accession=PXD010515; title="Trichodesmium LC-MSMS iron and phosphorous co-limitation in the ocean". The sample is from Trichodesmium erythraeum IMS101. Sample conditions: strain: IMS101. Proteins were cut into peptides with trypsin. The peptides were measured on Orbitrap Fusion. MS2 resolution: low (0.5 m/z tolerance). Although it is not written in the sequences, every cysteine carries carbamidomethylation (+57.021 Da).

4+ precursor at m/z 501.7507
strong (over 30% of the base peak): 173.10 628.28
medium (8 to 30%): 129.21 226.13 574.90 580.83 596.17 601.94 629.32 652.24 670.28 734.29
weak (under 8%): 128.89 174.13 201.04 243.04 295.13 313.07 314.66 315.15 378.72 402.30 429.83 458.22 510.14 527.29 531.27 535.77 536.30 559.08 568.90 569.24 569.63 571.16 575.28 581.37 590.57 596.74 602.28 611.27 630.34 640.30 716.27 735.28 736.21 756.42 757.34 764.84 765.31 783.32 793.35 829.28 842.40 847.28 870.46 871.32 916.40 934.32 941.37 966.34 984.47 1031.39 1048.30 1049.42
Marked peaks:
- 173.10: a2
- 201.04: b2
- 402.30: y3
- 531.27: y4
- 535.77: y9²⁺
- 596.17: y15-H2O³⁺
- 601.94: y15³⁺
- 628.28: y5
- 629.32: y5 13C
- 756.42: y6
- 757.34: y6 13C
- 870.46: y7
- 871.32: y7 13C
- 934.32: b8
Likeliest peptide: SIEM(ox)GREDLSNKPENIR
Confidence: confident, 99%
Also possible: none close
Mods: oxidation on M4
Elemental formula: C81H138N26O31S
Bond coverage: 7 of 16
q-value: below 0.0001
Protein's organism: Trichodesmium erythraeum
Precursor neutral mass: 2002.974 Da
Order taken from the database: S1-I2, E3-D8, L9-S10, N15-R17